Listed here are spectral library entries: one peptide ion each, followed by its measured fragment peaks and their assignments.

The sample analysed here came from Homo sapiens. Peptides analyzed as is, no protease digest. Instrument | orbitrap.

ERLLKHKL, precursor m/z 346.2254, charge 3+
72.082	10	?
83.683	13	?
83.693	8	?
84.045	3	Imm-E-H2O
84.081	20	Imm-K-NH3
86.097	100	Imm-L/I
88.076	8	?
100.113	7	?
102.055	4	a1+
104.053	9	?
110.072	16	Imm-H
120.081	6	?
129.102	52	?
130.730	6	?
130.756	14	?
130.768	7	?
130.782	4	?
132.102	17	y1+
136.076	19	?
199.132	7	y3++
199.181	4	?
231.124	9	?
259.450	3	?
260.197	5	y2+
266.162	14	?
269.124	4	b2-NH3+
284.172	5	?
286.151	10	b2+
287.106	7	?
328.052	4	?
328.844	5	?
329.152	3	?
330.859	4	?
331.187	8	?
334.548	6	?
390.214	6	?
397.257	13	y3+
399.234	17	b3+
429.696	5	?
435.225	4	?
444.779	4	b7-NH3++
447.256	4	?
453.735	4	?
454.234	5	?
456.745	4	?
462.734	3	?
484.326	9	a4+
512.320	13	b4+
523.028	4	?
525.350	4	y4+
529.345	7	?
640.413	14	b5+
683.346	5	?
742.375	7	?
759.460	24	b6-H2O+
770.372	45	?
777.474	4	b6+
841.444	28	?
905.569	45	b7+
923.579	54	?
970.488	19	?
1018.647	25	?
1036.660	71	prec+
1037.552	12	?
Conf.: 99%

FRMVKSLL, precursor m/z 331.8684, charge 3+
72.081	9	Imm-V
83.677	3	?
83.691	13	?
84.081	14	Imm-K-NH3
86.097	100	Imm-L/I
88.076	38	?
97.065	3	?
99.044	3	?
100.113	17	?
101.060	4	?
104.053	8	Imm-M
120.066	4	?
120.081	18	Imm-F
123.081	4	?
129.102	11	?
130.739	4	?
130.752	4	?
130.766	12	?
130.778	6	?
132.102	29	y1+
155.118	5	?
157.086	3	?
169.086	14	?
170.118	3	?
171.102	3	?
173.128	20	?
201.123	7	?
209.117	3	?
213.149	34	?
227.127	4	?
237.112	4	?
251.164	3	?
255.123	5	?
269.138	4	?
278.839	3	?
279.122	3	?
279.158	4	?
287.150	13	b2-NH3+
297.133	14	?
297.170	7	?
304.177	10	b2+
308.900	19	?
314.176	4	?
315.143	8	?
344.219	3	?
382.222	6	?
435.217	5	b3+
460.312	4	y4+
506.292	8	a4+
523.064	4	?
534.285	15	b4+
551.313	21	?
662.382	30	b5+
665.322	11	?
701.390	8	?
713.387	25	?
730.442	7	?
731.403	19	b6-H2O+
735.439	9	?
749.411	19	b6+
763.434	3	?
816.495	7	?
834.500	42	a7+
862.495	16	b7+
Conf.: 99%

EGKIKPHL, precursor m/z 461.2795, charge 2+
70.066	8	Imm-P
72.081	8	?
74.061	2	?
83.679	2	?
84.045	3	Imm-E-H2O
84.081	6	Imm-K-NH3
86.097	17	Imm-L/I
88.040	2	?
100.113	3	?
110.072	10	Imm-H
115.087	2	?
120.081	3	?
129.102	29	?
130.749	3	?
132.102	3	y1+
136.062	7	?
136.076	7	?
150.059	2	?
173.081	2	?
181.107	3	?
185.165	2	?
186.124	4	?
203.103	4	?
215.139	8	?
221.128	3	?
235.119	4	?
251.150	2	y2-H2O+
267.155	2	?
269.161	8	y2+
285.098	3	?
297.156	3	b3-H2O+
321.137	2	?
333.103	2	?
341.018	3	?
359.028	26	?
363.213	4	int KPH
366.214	15	y3+
382.245	4	?
391.208	2	?
392.229	2	?
396.728	3	?
410.239	9	b4-H2O+
426.233	7	?
429.089	13	?
447.099	2	?
453.271	5	?
476.298	6	y4-H2O+
494.308	9	y4+
538.335	2	b5-H2O+
607.395	6	y5+
661.414	2	?
672.367	5	?
710.386	11	?
718.461	2	y6-NH3+
735.487	6	y6+
744.452	7	?
772.445	41	b7-H2O+
790.456	40	b7+
792.508	13	y7+
808.466	13	?
857.541	6	?
885.531	6	?
903.540	100	?
921.553	39	prec+
Conf.: 99%

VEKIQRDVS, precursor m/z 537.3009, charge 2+
83.672	2	?
83.684	2	?
83.692	2	?
84.045	3	Imm-E-H2O
84.081	8	Imm-K-NH3
86.097	23	Imm-L/I
88.040	2	y1-H2O+
100.112	4	?
102.055	3	Imm-E
110.072	9	?
118.087	3	?
120.081	3	?
129.102	42	?
130.759	3	?
130.768	2	?
132.102	7	?
136.076	9	?
157.134	3	?
159.076	4	?
173.093	4	?
182.081	3	?
185.129	2	?
187.072	3	?
200.139	5	?
201.123	31	a2+
205.118	3	y2+
215.139	4	?
229.118	5	b2+
243.134	4	?
299.061	4	?
371.240	5	?
377.732	3	b6++
414.240	2	y7-H2O++
447.767	2	?
456.772	5	?
486.880	2	?
488.771	3	?
498.843	4	?
506.301	2	?
513.279	2	int IQRD
516.289	4	?
528.297	6	prec-H2O++
529.790	5	?
599.117	5	?
604.304	14	y5+
641.373	2	?
716.393	4	?
717.389	37	y6+
719.385	3	?
728.409	4	?
746.415	4	?
818.451	2	?
828.460	11	y7-NH3+
845.484	85	y7+
869.483	15	b7+
888.440	5	?
956.515	4	y8-H2O+
958.567	43	?
968.553	4	b8+
974.527	10	y8+
1010.644	6	?
1027.590	3	?
1056.581	23	?
1073.597	100	prec+
Conf.: 85%
Next best: DIKIRQDSV [5%]